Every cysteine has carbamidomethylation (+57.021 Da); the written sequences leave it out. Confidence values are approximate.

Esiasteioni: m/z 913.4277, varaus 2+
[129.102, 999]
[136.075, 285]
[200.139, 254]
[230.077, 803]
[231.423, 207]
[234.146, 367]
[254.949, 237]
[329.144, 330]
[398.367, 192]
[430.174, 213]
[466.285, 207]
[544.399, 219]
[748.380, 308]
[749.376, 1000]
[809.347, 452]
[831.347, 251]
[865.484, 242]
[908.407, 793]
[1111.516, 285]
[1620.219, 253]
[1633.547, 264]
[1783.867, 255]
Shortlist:
1. NDVSFNQLVTEM[Oxidation]QER	0.90
Molecular formula: C75H120N22O29S
Theoretical neutral mass: 1824.8312 Da
Matched intensity: 28%
Cleavages seen: 4 of 14
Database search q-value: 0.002
Precursor neutral mass: 1824.841 Da
Residues whose order the peaks leave open: N1-D2, S4-L8, T10-R15
Ions assigned:
- y6, 809.347
- y7, 908.407
- b2, 230.077
- b3, 329.144

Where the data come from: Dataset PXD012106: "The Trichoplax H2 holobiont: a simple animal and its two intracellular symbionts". Organism of origin: Trichoplax sp. H2. Sample details: material: whole animals. Cleaved with trypsin. Mass spectrometer Q Exactive, fragmentation HCD.